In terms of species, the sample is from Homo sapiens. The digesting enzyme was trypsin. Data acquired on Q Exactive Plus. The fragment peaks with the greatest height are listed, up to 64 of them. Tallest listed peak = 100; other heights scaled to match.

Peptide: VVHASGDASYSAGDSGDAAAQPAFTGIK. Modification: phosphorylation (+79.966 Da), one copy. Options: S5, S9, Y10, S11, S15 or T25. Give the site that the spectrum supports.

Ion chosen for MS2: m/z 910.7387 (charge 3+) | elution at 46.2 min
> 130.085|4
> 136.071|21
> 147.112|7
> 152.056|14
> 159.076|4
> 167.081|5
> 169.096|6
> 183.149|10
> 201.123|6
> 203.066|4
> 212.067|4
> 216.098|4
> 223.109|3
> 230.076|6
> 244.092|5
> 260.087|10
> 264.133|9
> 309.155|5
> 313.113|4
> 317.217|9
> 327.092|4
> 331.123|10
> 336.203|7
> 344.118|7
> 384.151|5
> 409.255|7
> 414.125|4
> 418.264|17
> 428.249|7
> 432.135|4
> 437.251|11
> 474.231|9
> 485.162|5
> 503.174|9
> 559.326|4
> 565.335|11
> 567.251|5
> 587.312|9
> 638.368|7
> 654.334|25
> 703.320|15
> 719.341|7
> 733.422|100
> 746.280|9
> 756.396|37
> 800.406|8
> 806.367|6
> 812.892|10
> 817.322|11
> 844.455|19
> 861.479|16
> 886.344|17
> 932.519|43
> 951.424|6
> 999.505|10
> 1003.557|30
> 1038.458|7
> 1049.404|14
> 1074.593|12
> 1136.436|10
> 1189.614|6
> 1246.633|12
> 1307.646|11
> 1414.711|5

Ion evidence (b7 at 746.280 and b8 at 817.322) fits S5, not S9. Take b7 at 746.280 and b8 at 817.322: this evidence fits S5 and not Y10. b7 at 746.280 and b8 at 817.322 can be explained by S5 but not by S11. The modification is located at S5, i.e. VVHAS[+79.9663]GDASYSAGDSGDAAAQPAFTGIK.

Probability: 99%
Assignments:
130.085,y1-NH3
147.112,y1
159.076,AS internal
169.096,PA internal
201.123,y4-NH3²⁺
203.066,DS internal
216.098,SAG internal
244.092,GDA internal
260.087,GDS internal
317.217,y3
331.123,GDAS internal
336.203,b3
418.264,y4
474.231,PAFTG internal
565.335,y5
719.341,b8-H3PO4
733.422,y7
746.280,b7
806.367,b9-H3PO4
817.322,b8
844.455,y8-NH3
861.479,y8
886.344,b9-H2O
932.519,y9
1003.557,y10
1049.404,b10-H2O
1074.593,y11
1136.436,b11-H2O
1189.614,y12
1246.633,y13